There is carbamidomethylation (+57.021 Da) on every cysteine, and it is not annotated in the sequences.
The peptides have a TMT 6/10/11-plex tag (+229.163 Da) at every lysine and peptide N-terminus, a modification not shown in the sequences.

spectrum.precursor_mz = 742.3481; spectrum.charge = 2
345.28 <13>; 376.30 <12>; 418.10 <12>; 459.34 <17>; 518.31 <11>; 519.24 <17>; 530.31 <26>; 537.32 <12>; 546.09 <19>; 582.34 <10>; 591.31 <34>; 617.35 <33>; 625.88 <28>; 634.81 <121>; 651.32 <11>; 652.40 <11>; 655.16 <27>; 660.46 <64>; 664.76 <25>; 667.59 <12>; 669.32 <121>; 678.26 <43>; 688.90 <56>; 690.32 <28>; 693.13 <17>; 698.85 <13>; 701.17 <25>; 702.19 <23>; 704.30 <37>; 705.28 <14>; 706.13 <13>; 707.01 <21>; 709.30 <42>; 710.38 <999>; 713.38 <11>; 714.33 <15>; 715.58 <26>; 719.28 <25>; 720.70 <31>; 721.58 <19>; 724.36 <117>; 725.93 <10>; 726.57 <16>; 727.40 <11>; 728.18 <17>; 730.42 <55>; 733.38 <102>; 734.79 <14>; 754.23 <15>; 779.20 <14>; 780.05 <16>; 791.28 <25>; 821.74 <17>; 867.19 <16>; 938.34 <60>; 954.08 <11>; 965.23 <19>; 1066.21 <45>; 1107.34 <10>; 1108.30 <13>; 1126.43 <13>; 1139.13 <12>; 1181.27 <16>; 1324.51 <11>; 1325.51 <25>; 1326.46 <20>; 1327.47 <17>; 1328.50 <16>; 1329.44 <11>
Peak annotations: 730.42 (y6); 655.16 (b3 +DM(+15.99)Y); 733.38 (parent-H2O++)
Peptide call: DM(+15.99)YVPNPSCR
Posterior probability: 90%
Mods: oxidation on M2
Elemental formula: C59[13C]4H99N16[15N]O20S2
Monoisotopic mass: 1482.6798 Da
Share of listed intensity explained: 6%
Bonds covered: 2 of 9
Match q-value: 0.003
From protein: E3 ubiquitin-protein ligase HECTD3 (HECTD3, Q5T447)
Position in protein: 584-593
Species: Homo sapiens
Stretches of unproven order: D1-Y3, P5-R10

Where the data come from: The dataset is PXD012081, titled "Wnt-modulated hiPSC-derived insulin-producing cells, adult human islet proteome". Taxonomy: Homo sapiens. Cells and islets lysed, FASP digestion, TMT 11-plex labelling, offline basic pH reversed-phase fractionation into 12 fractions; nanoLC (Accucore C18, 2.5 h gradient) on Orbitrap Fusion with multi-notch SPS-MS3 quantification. The digest was prepared with trypsin. For these measurements the instrument was Orbitrap Fusion and fragmentation was done by CID. MS2 resolution: low (0.5 m/z tolerance).